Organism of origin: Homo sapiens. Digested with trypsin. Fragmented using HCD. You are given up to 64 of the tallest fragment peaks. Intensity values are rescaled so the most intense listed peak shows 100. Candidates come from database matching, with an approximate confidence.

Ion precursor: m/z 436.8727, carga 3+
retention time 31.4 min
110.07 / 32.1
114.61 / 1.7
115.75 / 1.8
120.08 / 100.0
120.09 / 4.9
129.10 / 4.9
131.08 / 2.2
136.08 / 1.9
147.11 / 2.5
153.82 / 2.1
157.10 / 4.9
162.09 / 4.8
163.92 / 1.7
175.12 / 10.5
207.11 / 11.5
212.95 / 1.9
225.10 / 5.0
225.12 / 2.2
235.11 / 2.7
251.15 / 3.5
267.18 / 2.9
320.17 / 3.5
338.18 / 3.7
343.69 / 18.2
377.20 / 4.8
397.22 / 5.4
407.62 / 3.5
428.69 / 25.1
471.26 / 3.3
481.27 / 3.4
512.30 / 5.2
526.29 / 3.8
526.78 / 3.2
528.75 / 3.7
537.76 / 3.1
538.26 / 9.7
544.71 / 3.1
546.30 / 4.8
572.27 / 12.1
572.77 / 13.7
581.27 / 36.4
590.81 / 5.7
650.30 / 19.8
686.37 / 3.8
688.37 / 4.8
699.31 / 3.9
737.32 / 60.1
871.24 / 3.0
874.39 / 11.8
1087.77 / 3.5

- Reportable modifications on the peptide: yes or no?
  The answer is no.

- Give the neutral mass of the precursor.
  1307.596 Da, obtained as 3 × (m/z − 1.00728).

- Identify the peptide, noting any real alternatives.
  FSSLHSGSEAMR
Conf.: 0.99

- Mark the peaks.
  175.12 -> y_1 +R; 377.20 -> y_3 +AM; 650.30 -> y_6 +GSE; 737.32 -> y_7 +S; 874.39 -> y_8 +H; 537.76 -> y_10^2 +SL; 581.27 -> y_11^2 +S; 235.11 -> b_2 +FS; 428.69 -> y_8-H2O^2; 528.75 -> y_10-H2O^2; 572.27 -> y_11-H2O^2; 207.11 -> a_2; 225.10 -> int HS; 251.15 -> int LH; 320.17 -> int SLH-H2O; 338.18 -> int SLH; 110.07 -> H immonium; 120.08 -> F immonium; 572.77 -> y_11-H2O^2+i

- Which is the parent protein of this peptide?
  POU domain, class 4, transcription factor 3 (POU4F3, Q15319), residues 21 to 32.